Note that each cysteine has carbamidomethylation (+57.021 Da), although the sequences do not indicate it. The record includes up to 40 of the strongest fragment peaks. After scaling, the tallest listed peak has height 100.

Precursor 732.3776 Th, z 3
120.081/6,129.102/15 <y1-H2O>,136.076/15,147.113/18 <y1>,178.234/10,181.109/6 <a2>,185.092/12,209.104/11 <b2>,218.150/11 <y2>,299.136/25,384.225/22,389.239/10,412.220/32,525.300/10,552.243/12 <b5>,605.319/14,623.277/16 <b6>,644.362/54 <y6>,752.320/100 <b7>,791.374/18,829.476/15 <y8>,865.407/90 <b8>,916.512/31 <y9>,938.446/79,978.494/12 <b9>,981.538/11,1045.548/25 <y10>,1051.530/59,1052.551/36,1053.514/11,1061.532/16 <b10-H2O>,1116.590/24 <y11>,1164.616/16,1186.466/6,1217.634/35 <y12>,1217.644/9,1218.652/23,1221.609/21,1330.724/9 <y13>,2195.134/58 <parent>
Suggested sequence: HAN[Deamidated]DLAEIITAESGKPLSEAK [0.95]
Mods: deamidation on N3
Elemental formula: C94H155N25O35
Calculated mass: 2194.1117 Da
Precursor error: -0.4 ppm
Explained intensity: 56%
Cleavages seen: 13 of 20
Protein: Succinate-semialdehyde dehydrogenase, mitochondrial (LOC113497954, A0A7E5VZ48)
Residues: 102-122
Residues the ladder does not order: H1-A2, N3-L5, G14-K15, P16-E19

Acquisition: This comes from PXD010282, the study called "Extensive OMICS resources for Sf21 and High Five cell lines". The study's record names Spodoptera frugiperda and Trichoplusia ni. Proteins were proteolysed with trypsin. Peaks come from MaxQuant's processed lists, in which most multiply charged fragments are given as 1+.